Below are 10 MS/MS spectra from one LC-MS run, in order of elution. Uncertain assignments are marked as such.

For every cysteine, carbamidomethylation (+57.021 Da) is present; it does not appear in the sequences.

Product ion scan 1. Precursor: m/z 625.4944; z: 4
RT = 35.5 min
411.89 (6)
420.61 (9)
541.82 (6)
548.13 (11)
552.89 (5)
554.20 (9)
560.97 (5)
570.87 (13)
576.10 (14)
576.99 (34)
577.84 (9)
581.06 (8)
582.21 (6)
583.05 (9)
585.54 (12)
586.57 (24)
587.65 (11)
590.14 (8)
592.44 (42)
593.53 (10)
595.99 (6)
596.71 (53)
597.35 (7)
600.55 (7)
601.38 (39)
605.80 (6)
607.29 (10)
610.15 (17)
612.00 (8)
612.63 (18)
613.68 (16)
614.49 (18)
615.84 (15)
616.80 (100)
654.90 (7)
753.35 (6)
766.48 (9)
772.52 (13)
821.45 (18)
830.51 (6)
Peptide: not identified

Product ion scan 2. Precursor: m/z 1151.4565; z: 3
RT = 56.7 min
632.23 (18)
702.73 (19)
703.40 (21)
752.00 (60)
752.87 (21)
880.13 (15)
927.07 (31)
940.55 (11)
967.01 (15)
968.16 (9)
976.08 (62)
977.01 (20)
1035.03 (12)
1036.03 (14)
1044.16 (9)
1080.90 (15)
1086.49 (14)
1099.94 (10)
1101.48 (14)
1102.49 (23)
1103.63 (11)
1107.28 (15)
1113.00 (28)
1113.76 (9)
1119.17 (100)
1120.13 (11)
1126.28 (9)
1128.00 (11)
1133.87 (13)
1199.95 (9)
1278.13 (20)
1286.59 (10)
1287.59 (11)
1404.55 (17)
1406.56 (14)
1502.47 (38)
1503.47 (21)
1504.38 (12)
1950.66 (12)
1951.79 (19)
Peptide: SSTEARPGTS(+79.97)TAGTPDGPEAPPGPDAS(+79.97)PDAS(+79.97)FGK (unlikely); SS(+79.97)TEARPGTSTAGTPDGPEAPPGPDAS(+79.97)PDAS(+79.97)FGK (unlikely); SSTEARPGTSTAGT(+79.97)PDGPEAPPGPDAS(+79.97)PDAS(+79.97)FGK (unlikely); S(+79.97)STEARPGTSTAGTPDGPEAPPGPDAS(+79.97)PDAS(+79.97)FGK (unlikely)
Localization is not certain.
Peak assignments under the best match: y14 1502.47, y14(2+) 752.00, y20(2+) 1035.03, y24(2+) 1199.95, b6 632.23, b19(2+) 940.55, b20 1950.66, b20(2+) 976.08, y14-H3PO4 1404.55, y18-H3PO4(2+) 880.13, b14-H3PO4 1286.59, b20-H3PO4(2+) 927.07, b20-H2O(2+) 967.01, y7-H3PO4 or y13(2+) 703.40, b23(2+) or b24-H3PO4(2+) 1101.48, p-H3PO4(3+) 1119.17, y14 iso1 1503.47

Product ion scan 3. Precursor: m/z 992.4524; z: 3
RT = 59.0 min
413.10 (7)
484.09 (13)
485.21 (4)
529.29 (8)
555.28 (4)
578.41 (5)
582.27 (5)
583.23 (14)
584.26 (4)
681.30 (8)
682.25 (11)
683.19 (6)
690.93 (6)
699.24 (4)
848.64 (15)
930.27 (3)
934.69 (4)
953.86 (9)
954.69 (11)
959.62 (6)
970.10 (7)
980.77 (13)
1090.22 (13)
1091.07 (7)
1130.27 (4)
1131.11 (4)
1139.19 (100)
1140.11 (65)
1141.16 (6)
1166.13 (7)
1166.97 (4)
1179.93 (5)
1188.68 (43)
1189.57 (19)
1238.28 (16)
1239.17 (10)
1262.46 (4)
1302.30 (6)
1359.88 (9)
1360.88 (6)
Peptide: QEN(+0.98)GAVVPLQAGDGEEGPAPQPHSPPS(+79.97)TK (probable)
Peak assignments: y8 930.27, y10(2+) 578.41, y13(2+) 690.93, y16(2+) 848.64, y18(2+) 934.69, y19(2+) 970.10, y22(2+) 1139.19, y23(2+) 1188.68, y24(2+) 1238.28, y26(2+) 1302.30, y27(2+) 1359.88, b7 699.24, b20(2+) 959.62, y10-H3PO4(2+) 529.29, b4-NH3 413.10, b5-NH3 484.09, b6-H2O 582.27, b7-H2O 681.30, b7-NH3 682.25, b13-H2O 1262.46, b6-NH3 or b12(2+) 583.23, y22-H3PO4(2+) or y21(2+) 1090.22, b5-NH3 iso1 485.21, b7-NH3 iso1 683.19

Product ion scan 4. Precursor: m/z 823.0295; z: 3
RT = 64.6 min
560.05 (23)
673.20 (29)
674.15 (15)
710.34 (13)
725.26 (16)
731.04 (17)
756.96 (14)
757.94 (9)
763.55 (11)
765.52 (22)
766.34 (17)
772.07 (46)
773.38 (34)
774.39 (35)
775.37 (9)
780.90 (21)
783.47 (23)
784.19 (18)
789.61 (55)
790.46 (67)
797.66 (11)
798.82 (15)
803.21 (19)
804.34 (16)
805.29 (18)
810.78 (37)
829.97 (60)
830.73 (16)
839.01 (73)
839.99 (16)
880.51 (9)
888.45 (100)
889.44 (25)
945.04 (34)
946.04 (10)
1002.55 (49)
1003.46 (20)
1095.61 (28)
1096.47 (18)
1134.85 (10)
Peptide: EFGEDLVEQNSSYVQDS(+79.97)PSKK selected as M+1 (likely); EFGEDLVEQNSSYVQDSPS(+79.97)KK selected as M+1 (unlikely); EFGEDLVEQNS(+79.97)SYVQDSPSKK selected as M+1 (unlikely)
Localization is not certain.
Peak assignments under the best match: y12(2+) 710.34, y13(2+) 774.39, y14(2+) 839.01, y15(2+) 888.45, y16(2+) 945.04, y17(2+) 1002.55, y19(2+) 1095.61, b6-H2O 673.20, b6-H2O iso1 674.15

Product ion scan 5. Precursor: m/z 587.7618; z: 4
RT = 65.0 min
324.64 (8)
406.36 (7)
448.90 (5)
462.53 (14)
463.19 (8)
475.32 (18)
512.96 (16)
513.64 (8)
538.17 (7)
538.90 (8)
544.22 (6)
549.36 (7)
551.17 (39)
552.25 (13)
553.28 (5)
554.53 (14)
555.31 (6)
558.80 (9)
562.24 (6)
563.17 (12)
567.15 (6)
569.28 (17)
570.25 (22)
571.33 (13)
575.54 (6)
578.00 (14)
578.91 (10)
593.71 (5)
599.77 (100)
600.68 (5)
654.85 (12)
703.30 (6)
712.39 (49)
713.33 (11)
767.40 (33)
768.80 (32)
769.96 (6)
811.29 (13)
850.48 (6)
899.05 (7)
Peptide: HQDGLPYIDDS(+79.97)PSSSPHLSSK selected as M+1 (possible); HQDGLPYIDDSPSSS(+79.97)PHLSSK selected as M+1 (unlikely); HQDGLPYIDDSPSS(+79.97)SPHLSSK selected as M+1 (unlikely)
Localization is not certain.
Peak assignments under the best match: y10(2+) 513.64, y12(2+) 654.85, y13(2+) 712.39, y13(3+) 475.32, y14(2+) 768.80, y14(3+) 512.96, y16(2+) 899.05, y16(3+) 599.77, b5 551.17, b6(2+) 324.64, b7 811.29, b7(2+) 406.36, b8(2+) 462.53, b10(2+) 578.00, p-H3PO4(4+) 563.17, b5 iso1 552.25

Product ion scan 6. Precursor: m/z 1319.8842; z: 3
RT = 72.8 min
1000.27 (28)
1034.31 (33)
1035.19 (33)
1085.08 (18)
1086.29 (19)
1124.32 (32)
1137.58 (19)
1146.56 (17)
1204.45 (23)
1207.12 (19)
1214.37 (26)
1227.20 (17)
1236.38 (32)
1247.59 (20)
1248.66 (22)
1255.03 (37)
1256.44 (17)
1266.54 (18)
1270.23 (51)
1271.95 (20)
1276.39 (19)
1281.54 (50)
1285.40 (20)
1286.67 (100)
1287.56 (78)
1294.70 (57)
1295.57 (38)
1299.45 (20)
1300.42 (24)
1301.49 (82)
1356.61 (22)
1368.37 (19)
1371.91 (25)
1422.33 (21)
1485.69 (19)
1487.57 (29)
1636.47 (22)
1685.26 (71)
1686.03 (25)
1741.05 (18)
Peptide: APS(+79.97)PEPPTEEVAAETNSTPDDLEAQDALS(+79.97)PETTEEK selected as M+2 (possible); APS(+79.97)PEPPTEEVAAETNSTPDDLEAQDALSPETT(+79.97)EEK selected as M+2 (unlikely); APS(+79.97)PEPPTEEVAAETNSTPDDLEAQDALSPET(+79.97)TEEK selected as M+2 (unlikely); APSPEPPT(+79.97)EEVAAETNSTPDDLEAQDALS(+79.97)PETTEEK selected as M+2 (unlikely)
Localization is not certain.
Peak assignments under the best match: y8 1000.27, y11 1299.45, y18(2+) 1034.31, y19(2+) 1085.08, y22(2+) 1236.38, y23(2+) 1300.42, b11 1214.37, b12 1285.40, b13 1356.61, b27(2+) 1422.33, y25(2+) or y26-H3PO4(2+) 1371.91, y27(2+) or b14 1485.69, p-H3PO4(3+) 1286.67

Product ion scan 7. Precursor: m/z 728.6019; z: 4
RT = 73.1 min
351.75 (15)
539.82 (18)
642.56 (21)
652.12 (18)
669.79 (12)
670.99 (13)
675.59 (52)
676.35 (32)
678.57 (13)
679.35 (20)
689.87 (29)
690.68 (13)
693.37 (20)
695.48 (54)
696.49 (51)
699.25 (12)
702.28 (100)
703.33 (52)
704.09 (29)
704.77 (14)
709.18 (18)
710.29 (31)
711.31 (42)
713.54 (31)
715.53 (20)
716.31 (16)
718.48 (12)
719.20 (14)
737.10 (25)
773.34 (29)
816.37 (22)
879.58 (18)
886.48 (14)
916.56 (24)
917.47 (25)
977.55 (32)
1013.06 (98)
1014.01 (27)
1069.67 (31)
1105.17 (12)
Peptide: SEEETS(+79.97)PLVTHQNPAGPVAIAPELESK selected as M+1 (possible); S(+79.97)EEETSPLVTHQNPAGPVAIAPELESK selected as M+1 (unlikely); SEEET(+79.97)SPLVTHQNPAGPVAIAPELESK selected as M+1 (unlikely)
Localization is not certain.
Peak assignments under the best match: y6 702.28, y6(2+) 351.75, y7 773.34, y8 886.48, y14(2+) 689.87, b12(2+) 710.29, b18(2+) 977.55, b19(2+) 1013.06, b20(2+) 1069.67, b21(2+) 1105.17, y17(2+) or b16(2+) 879.58, y6 iso1 703.33

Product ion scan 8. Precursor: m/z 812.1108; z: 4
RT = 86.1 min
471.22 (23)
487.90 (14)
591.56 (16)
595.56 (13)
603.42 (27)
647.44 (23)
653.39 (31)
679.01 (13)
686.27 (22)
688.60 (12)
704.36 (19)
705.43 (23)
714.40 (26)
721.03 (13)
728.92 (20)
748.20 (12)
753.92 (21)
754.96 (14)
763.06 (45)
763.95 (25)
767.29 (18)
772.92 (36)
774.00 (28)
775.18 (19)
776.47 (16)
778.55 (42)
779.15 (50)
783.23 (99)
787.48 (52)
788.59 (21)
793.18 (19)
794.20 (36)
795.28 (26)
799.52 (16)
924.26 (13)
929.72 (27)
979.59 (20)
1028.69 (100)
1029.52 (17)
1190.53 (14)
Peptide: not identified

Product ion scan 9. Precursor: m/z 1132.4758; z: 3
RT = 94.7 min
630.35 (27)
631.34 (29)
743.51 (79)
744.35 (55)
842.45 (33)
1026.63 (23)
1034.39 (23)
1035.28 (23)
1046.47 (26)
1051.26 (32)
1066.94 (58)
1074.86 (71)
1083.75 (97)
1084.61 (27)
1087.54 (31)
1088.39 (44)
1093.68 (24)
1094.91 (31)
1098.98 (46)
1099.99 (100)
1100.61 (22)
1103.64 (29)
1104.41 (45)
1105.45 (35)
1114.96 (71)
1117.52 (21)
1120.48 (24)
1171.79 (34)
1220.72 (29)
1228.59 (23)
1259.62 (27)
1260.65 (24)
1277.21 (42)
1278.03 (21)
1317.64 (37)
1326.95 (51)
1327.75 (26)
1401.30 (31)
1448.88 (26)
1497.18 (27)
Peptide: S(+79.97)PDLGEYDPLTQADS(+79.97)DESEDDLVLNLQQK selected as M+1 (unlikely); SPDLGEYDPLTQADS(+79.97)DES(+79.97)EDDLVLNLQQK selected as M+1 (unlikely); SPDLGEYDPLT(+79.97)QADS(+79.97)DESEDDLVLNLQQK selected as M+1 (unlikely); S(+79.97)PDLGEYDPLTQADSDES(+79.97)EDDLVLNLQQK selected as M+1 (unlikely)
Localization is not certain.
Peak assignments under the best match: y5 630.35, y6 743.51, y7 842.45, y19(2+) 1114.96, b21(2+) 1220.72, b23(2+) 1326.95, b23-H2O(2+) 1317.64, y22(2+) or b22(2+) 1277.21

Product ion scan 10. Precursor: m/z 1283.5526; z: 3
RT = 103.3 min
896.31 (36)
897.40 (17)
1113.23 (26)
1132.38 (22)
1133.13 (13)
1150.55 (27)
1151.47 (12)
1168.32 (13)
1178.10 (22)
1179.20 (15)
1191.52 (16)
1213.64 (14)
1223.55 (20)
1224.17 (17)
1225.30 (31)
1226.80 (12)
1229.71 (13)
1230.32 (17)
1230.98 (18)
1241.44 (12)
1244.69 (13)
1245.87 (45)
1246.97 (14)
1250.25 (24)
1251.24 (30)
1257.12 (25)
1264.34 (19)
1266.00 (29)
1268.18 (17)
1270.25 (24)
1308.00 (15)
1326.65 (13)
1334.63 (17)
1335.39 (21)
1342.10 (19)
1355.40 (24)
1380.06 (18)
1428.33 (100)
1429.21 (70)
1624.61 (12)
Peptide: EGS(+79.97)LGDELLPLGYAEPEPQEGASAGAPS(+79.97)PTLELAS(+79.97)R (unlikely); EGS(+79.97)LGDELLPLGYAEPEPQEGAS(+79.97)AGAPS(+79.97)PTLELASR (unlikely); EGS(+79.97)LGDELLPLGYAEPEPQEGASAGAPS(+79.97)PT(+79.97)LELASR (unlikely); EGS(+79.97)LGDELLPLGYAEPEPQEGAS(+79.97)AGAPSPTLELAS(+79.97)R (unlikely)
Localization is not certain.
Peak assignments under the best match: y9 1133.13, y10 1230.32, y21(2+) 1113.23, y27(2+) 1428.33, b15 1624.61, b24(2+) 1245.87, y10-H3PO4 1132.38, b9-H3PO4 896.31, b13-H3PO4 1326.65, b25-H3PO4(2+) 1225.30, b9-H3PO4 iso1 897.40

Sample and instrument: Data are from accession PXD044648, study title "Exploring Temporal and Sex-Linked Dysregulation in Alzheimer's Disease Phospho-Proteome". Species: Mus musculus. Recorded for this sample: material: hippocampus; time: 9 months of age; extract: TiO2-enriched phosphopeptides. The sample was digested using trypsin. MS2 spectra: CID, acquired on LTQ Orbitrap Elite. Fragment tolerance: 0.5 m/z.